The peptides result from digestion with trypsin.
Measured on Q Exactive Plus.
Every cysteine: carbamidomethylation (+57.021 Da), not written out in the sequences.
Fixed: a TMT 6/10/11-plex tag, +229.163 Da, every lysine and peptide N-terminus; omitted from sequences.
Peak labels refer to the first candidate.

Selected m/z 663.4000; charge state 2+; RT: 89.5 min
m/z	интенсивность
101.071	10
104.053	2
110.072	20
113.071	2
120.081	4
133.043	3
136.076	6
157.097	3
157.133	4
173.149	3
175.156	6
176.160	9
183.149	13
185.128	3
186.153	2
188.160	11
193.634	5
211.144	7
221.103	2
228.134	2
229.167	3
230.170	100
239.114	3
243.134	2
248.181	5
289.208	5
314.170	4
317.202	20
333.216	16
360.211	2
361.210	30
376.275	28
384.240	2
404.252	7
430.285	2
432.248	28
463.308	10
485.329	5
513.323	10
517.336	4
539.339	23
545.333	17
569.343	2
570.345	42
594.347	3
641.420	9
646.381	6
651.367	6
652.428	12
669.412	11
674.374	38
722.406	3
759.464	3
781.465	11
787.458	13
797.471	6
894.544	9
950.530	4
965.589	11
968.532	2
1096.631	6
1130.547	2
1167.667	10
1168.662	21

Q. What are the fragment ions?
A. 376.275 y(1) +K, 539.339 y(2) +Y, 652.428 y(3) +I, 781.465 y(4) +E, 894.544 y(5) +L, 965.589 y(6) +A, 361.210 b(1) +M, 432.248 b(2) +A, 545.333 b(3) +L, 674.374 b(4) +E, 787.458 b(5) +I, 950.530 b(6) +Y, 333.216 a(1), 404.252 a(2), 517.336 a(3), 646.381 a(4), 759.464 a(5), 314.170 ALE internal, 104.053 Imm-M, 136.076 Imm-Y, 230.170 intact tag

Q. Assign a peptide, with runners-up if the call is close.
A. MALEIYK
Posterior probability: 99%
Probably mixed in: SPVGVQPILNEHTFCAGM(+15.99)SK (4+), giving 463.308 y(2), 513.323 b(3), 570.345 b(4), 669.412 b(5), 797.471 b(6)